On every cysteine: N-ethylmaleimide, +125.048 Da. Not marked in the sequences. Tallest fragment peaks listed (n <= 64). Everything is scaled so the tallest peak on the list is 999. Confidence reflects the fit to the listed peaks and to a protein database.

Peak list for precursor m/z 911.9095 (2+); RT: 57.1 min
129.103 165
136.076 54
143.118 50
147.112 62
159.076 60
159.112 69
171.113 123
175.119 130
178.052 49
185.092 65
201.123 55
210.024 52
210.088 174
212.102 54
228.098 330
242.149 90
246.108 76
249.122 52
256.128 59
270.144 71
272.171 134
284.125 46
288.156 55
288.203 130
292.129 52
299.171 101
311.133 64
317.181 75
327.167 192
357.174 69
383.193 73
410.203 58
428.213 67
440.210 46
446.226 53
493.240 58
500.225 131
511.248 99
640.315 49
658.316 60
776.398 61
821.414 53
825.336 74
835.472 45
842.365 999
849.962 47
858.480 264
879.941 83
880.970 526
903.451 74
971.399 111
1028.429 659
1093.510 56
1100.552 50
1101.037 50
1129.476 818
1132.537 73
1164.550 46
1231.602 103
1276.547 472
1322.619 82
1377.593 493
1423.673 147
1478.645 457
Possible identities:
#1 ASSVTTFTGEPNMCPR (almost certain)
Chemical formula: C76H119N21O27S2 | Theoretical neutral mass: 1821.8026 Da | Share of listed intensity explained: 60%
Peak annotations:
159.076,b2
175.119,y1
201.123,internal VT
212.102,internal PN
228.098,b3-H2O
246.108,b3
249.122,internal TF
270.144,internal SVT-H2O
272.171,y2
284.125,internal GEP
288.156,internal SVT
327.167,b4-H2O
428.213,b5-H2O
446.226,b5
500.225,y3
825.336,y6-NH3
842.365,y6
971.399,y7
1028.429,y8
1129.476,y9
1276.547,y10
1377.593,y11
1478.645,y12

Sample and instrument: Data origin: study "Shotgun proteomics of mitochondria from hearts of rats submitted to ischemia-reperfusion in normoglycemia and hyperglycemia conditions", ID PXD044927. Organism(s): Rattus norvegicus. Sample details: material: cardiac mitochondria; treatment: ex vivo ischemia-reperfusion; medium: hyperglycemic Krebs-Henseleit buffer. Proteolysis was carried out with trypsin. Instrument = Q Exactive HF.